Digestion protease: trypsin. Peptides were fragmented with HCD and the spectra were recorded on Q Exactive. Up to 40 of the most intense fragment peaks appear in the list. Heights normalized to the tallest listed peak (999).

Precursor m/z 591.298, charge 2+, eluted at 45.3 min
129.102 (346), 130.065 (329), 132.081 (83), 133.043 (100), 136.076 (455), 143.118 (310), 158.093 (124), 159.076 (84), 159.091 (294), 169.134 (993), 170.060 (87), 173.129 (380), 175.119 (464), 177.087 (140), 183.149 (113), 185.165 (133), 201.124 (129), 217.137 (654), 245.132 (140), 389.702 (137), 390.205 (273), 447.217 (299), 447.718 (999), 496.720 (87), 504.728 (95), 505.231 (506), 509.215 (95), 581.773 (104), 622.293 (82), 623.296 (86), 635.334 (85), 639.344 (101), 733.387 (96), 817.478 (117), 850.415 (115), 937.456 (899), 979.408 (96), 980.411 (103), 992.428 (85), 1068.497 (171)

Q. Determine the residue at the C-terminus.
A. Alanine, symbol A.

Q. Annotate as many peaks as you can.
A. 133.043 -> imm(C(cam)); 159.076 -> y(2)-H2O; 177.087 -> y(2); 217.137 -> a(2); 245.132 -> b(2); 635.334 -> b(5); 937.456 -> y(8); 1068.497 -> y(9)

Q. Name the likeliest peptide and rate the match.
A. LMSFRPIC(+57.02)SA (0.99)

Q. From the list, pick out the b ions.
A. b2 and b5.

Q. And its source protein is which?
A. Beta-crystallin A3 (CRYBA1, P05813), residues 110 to 119.

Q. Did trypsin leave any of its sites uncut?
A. No missed sites.